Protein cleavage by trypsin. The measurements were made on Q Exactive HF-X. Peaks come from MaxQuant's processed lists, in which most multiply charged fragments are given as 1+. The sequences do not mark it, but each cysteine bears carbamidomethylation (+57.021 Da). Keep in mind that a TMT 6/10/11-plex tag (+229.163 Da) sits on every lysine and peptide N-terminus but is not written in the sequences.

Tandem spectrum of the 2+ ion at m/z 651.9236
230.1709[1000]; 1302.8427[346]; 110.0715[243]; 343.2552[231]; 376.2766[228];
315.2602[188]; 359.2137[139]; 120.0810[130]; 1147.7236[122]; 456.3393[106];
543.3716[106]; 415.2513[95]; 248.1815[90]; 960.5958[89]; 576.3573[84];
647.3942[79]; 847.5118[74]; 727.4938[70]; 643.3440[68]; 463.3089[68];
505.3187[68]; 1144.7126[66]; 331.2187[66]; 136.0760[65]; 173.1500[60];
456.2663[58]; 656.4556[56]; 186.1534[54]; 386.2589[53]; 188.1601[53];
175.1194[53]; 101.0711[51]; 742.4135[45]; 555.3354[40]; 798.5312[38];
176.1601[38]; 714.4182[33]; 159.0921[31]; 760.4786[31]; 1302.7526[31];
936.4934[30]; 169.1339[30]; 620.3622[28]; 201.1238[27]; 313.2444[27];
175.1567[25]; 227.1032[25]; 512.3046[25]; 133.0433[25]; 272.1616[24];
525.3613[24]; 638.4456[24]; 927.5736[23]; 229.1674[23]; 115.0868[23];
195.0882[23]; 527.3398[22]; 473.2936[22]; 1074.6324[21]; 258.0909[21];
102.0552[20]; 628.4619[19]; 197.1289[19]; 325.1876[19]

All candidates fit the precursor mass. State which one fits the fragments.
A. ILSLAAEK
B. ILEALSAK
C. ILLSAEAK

ILSLAAEK, candidate A. Matched fragment ions of the b and y series: 14 for A, 6 for B and 10 for C.

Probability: 0.99
What each peak is: 102.0552: immonium E | 230.1709: intact tag | 272.1616: int SLA | 315.2602: a1 | 343.2552: b1 | 376.2766: y1 | 415.2513: y6-18^2+ | 456.3393: b2 | 505.3187: y2 | 525.3613: b3-18 | 543.3716: b3 | 576.3573: y3 | 628.4619: a4 | 638.4456: b4-18 | 647.3942: y4 | 656.4556: b4 | 727.4938: b5 | 760.4786: y5 | 798.5312: b6 | 847.5118: y6 | 927.5736: b7 | 960.5958: y7 | 1302.8427: precursor